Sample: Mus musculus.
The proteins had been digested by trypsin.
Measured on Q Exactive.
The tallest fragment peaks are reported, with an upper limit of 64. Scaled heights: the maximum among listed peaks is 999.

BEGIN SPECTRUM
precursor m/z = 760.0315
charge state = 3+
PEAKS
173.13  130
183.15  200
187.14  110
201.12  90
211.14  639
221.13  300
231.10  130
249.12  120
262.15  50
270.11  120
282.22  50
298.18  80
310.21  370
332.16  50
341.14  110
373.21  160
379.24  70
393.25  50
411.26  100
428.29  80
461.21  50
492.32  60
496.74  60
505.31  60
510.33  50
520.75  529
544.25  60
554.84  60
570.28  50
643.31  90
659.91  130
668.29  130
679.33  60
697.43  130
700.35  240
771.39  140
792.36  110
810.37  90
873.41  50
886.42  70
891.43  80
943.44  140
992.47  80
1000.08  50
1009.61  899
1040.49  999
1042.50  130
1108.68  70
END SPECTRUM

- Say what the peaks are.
  173.13 int. TV-CO, 201.12 int. TV, 221.13 a2, 231.10 int. TE, 249.12 b2, 270.11 int. PGD, 332.16 b3-H2O, 341.14 int. PGDA, 373.21 y3, 461.21 int. VTEM, 520.75 y10²⁺, 570.28 y11²⁺, 679.33 b6, 700.35 y6, 771.39 y7, 792.36 b7-H2O, 810.37 b7, 886.42 y8, 891.43 b8-H2O, 943.44 y9, 1040.49 y10

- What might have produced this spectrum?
  1. TFTVTEMVTEVPGDAPTEPEK, firm

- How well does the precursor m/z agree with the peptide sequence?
  Compared with the calculated m/z (760.0314), the error amounts to +0.2 ppm.

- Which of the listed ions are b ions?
  b2, b6 and b7.